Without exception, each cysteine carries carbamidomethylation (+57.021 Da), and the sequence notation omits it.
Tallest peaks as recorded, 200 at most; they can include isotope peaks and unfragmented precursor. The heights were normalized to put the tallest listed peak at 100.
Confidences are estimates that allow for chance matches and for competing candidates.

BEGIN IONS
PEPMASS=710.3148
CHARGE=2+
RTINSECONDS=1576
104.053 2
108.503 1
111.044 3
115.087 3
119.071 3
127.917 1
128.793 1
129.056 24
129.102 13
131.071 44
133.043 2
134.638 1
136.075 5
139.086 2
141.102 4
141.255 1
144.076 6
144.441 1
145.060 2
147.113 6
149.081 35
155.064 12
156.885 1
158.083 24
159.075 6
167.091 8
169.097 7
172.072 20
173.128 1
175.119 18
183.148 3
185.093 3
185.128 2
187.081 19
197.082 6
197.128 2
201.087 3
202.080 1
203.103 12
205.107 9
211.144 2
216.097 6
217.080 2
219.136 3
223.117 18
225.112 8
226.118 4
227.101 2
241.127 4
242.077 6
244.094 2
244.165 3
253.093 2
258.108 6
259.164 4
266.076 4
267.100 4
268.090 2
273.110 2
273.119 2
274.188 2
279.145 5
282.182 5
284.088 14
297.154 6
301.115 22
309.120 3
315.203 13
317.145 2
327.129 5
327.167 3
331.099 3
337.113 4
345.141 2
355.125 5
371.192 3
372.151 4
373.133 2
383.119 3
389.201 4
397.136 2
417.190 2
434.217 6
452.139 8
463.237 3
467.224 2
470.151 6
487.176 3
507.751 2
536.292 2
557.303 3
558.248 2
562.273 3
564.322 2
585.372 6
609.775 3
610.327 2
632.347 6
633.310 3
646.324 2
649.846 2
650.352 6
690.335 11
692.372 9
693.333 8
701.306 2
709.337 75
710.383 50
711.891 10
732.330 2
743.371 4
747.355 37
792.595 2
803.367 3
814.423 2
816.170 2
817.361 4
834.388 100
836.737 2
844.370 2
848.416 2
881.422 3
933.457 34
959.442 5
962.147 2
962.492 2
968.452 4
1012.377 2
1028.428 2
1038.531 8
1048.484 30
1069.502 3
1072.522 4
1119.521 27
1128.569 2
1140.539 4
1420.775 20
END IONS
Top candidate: NGEADVSGGAQCVR (almost certain, 99%)
PTMs: only the fixed ones; Chemical formula: C54H90N20O23S; Precursor mass error: -4.1 ppm; Share of listed intensity explained: 35%; Backbone bonds with an ion: 12 of 13; Neutral mass: 1418.615 Da
Fragment annotation:
mz,ion
834.39,y8
747.36,y7
933.46,y9
1048.48,y10
1119.52,y11
301.12,b3
172.07,b2
175.12,y1
284.09,b3-NH3
690.34,y6
258.11,internal-GEA
434.22,y3
470.15,b5-NH3
144.08,a2
355.13,b4-NH3
372.15,b4
817.36,y8-NH3
201.09,internal-EA
562.27,y4
633.31,y5
487.18,b5
373.13,internal-GEAD
273.12,a3
701.31,precursor-H2O++
274.19,y2
145.06,internal-SG
133.04,Imm-C(cam)
417.19,y3-NH3
202.08,internal-SGG
Probably mixed in: SAGELESGNAGEPAK/2 at m/z 708.83, with y1 147.11, b2 159.08, b3 216.10, y3 315.20, b4 345.14, y8 743.37, y10 959.44, y11 1072.52

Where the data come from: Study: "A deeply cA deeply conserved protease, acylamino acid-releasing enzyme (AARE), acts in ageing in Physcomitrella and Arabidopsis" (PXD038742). Digestion of the proteins employed trypsin. Spectrometer: Q Exactive.